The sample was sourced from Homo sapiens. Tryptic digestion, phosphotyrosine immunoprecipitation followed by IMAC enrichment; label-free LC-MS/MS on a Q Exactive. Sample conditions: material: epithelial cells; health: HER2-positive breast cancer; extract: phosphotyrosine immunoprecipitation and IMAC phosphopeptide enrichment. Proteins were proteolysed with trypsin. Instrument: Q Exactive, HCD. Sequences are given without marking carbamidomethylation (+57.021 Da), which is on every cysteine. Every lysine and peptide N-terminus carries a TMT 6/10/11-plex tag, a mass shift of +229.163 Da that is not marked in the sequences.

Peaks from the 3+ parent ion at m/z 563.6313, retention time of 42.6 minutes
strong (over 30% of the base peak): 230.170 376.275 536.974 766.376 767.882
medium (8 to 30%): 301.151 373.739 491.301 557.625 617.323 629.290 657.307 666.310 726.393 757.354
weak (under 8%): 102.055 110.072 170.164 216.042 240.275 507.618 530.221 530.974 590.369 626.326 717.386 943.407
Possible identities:
* Y(+79.97)GVQADRVDK (0.99)
Mass error: +1.2 ppm | Bonds covered: 7 of 9 | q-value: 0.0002 | Source protein: Src substrate cortactin (CTTN, Q14247) | Stretches of unproven order: Y1-G2, A5-D6
Marked peaks:
216.04: imm. Y(ph)
230.17: intact tag
373.74: y4(2+)
376.28: y1
491.30: y2
530.22: b2
530.97: p-H3PO4(3+)
557.63: p-H2O(3+)
590.37: y3
629.29: b3
657.31: b9(2+)
757.35: b4
943.41: b6